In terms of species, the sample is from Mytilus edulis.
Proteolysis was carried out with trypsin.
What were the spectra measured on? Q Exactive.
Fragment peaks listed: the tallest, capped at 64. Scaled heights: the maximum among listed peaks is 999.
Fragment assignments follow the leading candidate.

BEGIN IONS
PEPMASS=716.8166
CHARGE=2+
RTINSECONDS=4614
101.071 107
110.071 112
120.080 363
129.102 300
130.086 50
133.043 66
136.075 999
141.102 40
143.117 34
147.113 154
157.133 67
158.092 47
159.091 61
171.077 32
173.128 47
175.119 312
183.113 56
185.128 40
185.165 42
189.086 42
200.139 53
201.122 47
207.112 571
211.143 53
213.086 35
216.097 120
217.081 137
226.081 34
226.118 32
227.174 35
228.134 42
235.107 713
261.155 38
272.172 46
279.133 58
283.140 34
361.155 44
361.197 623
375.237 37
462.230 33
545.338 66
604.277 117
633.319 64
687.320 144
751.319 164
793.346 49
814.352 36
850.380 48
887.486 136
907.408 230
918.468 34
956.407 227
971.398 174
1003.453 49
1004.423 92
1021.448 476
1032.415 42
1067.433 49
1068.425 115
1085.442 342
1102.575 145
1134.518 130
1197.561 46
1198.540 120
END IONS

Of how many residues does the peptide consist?
Its length is 11 residues.

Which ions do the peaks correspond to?
175.119 [y1 +R], 361.197 [y2 +W], 604.277 [y4 +QD], 751.319 [y5 +M[+15.9949]], 971.398 [y7 +GY], 1085.442 [y8 +N], 1198.540 [y9 +I], 235.107 [b2 +YA], 462.230 [b4 +IN], 158.092 [y1-NH3], 687.320 [y5-CH4SO], 850.380 [y6-CH4SO], 907.408 [y7-CH4SO], 1021.448 [y8-CH4SO], 1067.433 [y8-H2O], 1068.425 [y8-NH3], 207.112 [a2], 157.133 [int AI-CO], 185.128 [int AI], 200.139 [int IN-CO], 228.134 [int IN], 101.071 [Imm-Q], 136.075 [Imm-Y], 159.091 [Imm-W]

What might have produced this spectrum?
YAINGYM[+15.9949]QDWR 99%

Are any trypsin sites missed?
Missed cleavages: none.

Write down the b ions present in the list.
b2 and b4.

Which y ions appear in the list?
y1, y2, y4, y5, y7, y8 and y9.

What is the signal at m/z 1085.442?
Assignment for m/z 1085.442: y8, i.e. the last 8 residues (NGYMQDWR), charge 1+.